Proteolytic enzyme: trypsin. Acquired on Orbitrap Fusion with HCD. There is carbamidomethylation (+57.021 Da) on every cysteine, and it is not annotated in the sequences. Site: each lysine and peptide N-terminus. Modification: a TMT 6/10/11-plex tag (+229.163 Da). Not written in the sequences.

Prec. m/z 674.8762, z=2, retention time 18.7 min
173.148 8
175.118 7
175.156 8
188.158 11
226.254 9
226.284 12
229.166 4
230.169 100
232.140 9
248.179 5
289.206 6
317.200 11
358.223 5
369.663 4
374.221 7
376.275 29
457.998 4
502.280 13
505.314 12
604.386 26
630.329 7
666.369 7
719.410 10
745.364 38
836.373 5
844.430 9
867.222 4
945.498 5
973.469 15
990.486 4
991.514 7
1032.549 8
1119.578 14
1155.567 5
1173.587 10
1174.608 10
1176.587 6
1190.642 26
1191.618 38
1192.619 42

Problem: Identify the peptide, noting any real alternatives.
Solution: SGQQDVEK [0.99]

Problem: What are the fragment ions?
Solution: 230.169 = whole tag, 289.206 = a1, 317.200 = b1, 374.221 = b2, 376.275 = y1, 502.280 = b3, 505.314 = y2, 604.386 = y3, 719.410 = y4, 745.364 = b5, 844.430 = b6, 973.469 = b7, 1032.549 = y7

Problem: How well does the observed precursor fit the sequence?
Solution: Using the theoretical m/z of 674.8773, one obtains an error of -1.6 ppm.

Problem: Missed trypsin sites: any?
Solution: Missed cleavages: none.